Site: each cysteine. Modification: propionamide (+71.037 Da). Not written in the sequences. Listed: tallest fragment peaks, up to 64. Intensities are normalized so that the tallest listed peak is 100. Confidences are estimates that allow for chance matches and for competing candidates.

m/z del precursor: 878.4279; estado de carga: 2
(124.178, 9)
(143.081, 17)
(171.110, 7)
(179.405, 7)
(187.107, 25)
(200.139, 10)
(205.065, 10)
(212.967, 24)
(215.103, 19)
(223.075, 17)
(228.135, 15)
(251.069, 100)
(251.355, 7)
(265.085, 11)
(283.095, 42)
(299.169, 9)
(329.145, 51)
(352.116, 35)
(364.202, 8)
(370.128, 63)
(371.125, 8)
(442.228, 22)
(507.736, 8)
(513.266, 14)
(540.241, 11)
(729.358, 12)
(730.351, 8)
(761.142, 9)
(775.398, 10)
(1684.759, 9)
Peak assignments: [(283.10, "y2+ +M(diox)T"), (370.13, "y3+ +S"), (215.10, "b2+ +DV"), (329.15, "b3+ +N"), (442.23, "b4+ +L"), (513.27, "b5+ +A"), (265.09, "y2-H2O+"), (352.12, "y3-H2O+"), (729.36, "b7-H2O+"), (187.11, "a2+"), (200.14, "int. NL-CO"), (223.08, "int. SM(diox)-CO"), (228.14, "int. NL"), (251.07, "int. SM(diox)"), (299.17, "int. NLA")]
Best match: DVNLASFIEQVAVSM(diox)T, 40%
Observed mass: 1754.841 Da

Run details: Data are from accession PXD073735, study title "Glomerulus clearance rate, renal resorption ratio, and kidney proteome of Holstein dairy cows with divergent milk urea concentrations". Biological source: Bos taurus. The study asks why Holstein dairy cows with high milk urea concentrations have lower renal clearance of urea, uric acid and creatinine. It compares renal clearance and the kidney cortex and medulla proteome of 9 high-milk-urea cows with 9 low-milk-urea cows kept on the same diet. Sample conditions: strain: German Holstein; material: kidney cortex and medulla; medium: total mixed ration, 15% crude protein. Digestion enzyme: trypsin. Recorded on Q Exactive HF.